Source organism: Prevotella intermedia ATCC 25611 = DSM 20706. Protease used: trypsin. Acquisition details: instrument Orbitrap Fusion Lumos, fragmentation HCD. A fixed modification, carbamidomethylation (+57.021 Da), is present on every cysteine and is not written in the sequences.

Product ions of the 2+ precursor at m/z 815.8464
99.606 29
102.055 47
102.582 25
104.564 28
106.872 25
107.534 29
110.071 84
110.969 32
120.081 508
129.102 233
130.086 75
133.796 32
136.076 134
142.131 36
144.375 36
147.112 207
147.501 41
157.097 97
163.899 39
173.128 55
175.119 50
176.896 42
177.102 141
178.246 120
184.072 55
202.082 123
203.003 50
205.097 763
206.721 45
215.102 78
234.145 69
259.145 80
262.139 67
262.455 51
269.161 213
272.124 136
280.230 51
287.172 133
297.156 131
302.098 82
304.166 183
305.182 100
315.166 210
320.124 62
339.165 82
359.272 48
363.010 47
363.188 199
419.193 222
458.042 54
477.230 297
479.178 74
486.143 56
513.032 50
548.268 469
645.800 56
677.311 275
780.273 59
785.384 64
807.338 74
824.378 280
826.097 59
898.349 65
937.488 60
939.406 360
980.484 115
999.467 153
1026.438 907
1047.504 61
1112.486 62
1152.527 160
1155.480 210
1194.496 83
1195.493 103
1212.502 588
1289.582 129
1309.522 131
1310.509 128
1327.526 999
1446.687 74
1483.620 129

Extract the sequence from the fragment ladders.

The precursor appears at m/z 815.8464 with charge 2+; its neutral mass is 1629.678 Da.

y series from the C-terminal end, starting value H2O + H+ (19.018):
y1 147.112: +128.094 = K
y2 262.139: +115.027 = D
y3 363.188: +101.049 = T
y4 477.230: +114.042 = N
y5 548.268: +71.038 = A
y6 677.311: +129.043 = E
y7 824.378: +147.067 = F
y8 939.406: +115.028 = D
y9 1026.438: +87.032 = S
y10 1155.480: +129.042 = E
y11 1212.502: +57.022 = G
y12 1327.526: +115.024 = D
y 1483.620: +156.094 = a gap that fits R, or G + V (order open)
MH+ exceeds the last y ion by 147.07, corresponding to F

b ladder (N-terminus first), start = proton (1.007):
b2 205.097: +204.090 = a gap that fits F + G (order open)
b3 304.166: +99.069 = V
b4 419.193: +115.027 = D

The complement of y 1483.620 lies 57.02 from b 205.097: G

The peptide matched here is FGVDGESDFEANTDK; its mass is calculated as 1629.679 Da.

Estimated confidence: 99%
Marked peaks: y12 at 1327.526; y9 at 1026.438; b2 at 205.097; y11 at 1212.502; immonium F at 120.081; y5 at 548.268; y8 at 939.406; y4 at 477.230; y7 at 824.378; y6 at 677.311; y1-H2O at 129.102; b4 at 419.193; y10 at 1155.480; y1 at 147.112; y3 at 363.188; b3 at 304.166; a2 at 177.102; internal GVD at 272.124; y12-H2O at 1309.522; y14 at 1483.620; y12-NH3 at 1310.509; y11-H2O M+1 at 1195.493; internal GV at 157.097; y11-H2O at 1194.496; internal DGE at 302.098; internal VD at 215.102; y1-NH3 at 130.086; internal ESDF at 479.178; precursor-NH3++ at 807.338; y2 at 262.139; immonium E at 102.055